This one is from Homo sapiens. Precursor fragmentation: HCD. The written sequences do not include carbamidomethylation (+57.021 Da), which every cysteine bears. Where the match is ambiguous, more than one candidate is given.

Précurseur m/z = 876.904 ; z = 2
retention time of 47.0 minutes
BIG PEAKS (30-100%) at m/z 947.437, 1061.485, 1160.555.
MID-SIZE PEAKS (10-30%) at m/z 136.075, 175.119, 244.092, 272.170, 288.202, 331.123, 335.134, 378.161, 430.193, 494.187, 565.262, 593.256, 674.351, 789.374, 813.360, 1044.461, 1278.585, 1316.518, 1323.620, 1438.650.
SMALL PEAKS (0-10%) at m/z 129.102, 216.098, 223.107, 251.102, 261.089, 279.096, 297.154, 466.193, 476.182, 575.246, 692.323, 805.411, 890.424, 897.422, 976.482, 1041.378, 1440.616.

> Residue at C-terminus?
That is arginine (R).

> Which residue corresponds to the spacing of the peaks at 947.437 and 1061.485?
They sit 114.048 apart, and that matches asparagine (N) (residue mass 114.043).

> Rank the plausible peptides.
VSQDYVNGTDQEEIR
Estimated probability: 99%

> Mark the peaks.
136.08 -> imm. Y, 175.12 -> y1, 216.10 -> internal SQ, 244.09 -> internal QD, 251.10 -> internal DY-CO, 279.10 -> internal DY, 288.20 -> y2, 297.15 -> b3-H2O, 331.12 -> internal SQD, 430.19 -> b4, 494.19 -> internal SQDY, 565.26 -> a5, 575.25 -> b5-H2O, 593.26 -> b5, 674.35 -> y5, 692.32 -> b6, 789.37 -> y6, 890.42 -> y7, 947.44 -> y8, 1044.46 -> y9-NH3, 1061.49 -> y9, 1160.56 -> y10, 1323.62 -> y11, 1438.65 -> y12